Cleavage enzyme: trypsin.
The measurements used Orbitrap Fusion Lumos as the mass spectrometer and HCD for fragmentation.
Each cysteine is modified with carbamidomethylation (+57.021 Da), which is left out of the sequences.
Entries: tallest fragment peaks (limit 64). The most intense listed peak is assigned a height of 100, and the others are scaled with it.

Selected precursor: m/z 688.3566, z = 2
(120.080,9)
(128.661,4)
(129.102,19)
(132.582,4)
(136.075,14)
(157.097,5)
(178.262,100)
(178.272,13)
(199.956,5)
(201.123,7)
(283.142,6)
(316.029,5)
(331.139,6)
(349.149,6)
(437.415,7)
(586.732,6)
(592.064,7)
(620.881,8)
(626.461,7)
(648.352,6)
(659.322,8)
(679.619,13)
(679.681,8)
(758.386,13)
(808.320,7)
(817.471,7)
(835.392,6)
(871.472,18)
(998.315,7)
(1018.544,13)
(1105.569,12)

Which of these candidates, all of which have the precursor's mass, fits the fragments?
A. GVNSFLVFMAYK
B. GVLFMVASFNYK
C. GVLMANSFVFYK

GVNSFLVFMAYK (A).

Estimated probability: 99%
Assignments:
imm. F 120.080
a2 129.102
imm. Y 136.075
b2 157.097
int. NSF-H2O 331.139
int. NSF 349.149
y5 659.322
y6 758.386
y7 871.472
y8 1018.544
y9 1105.569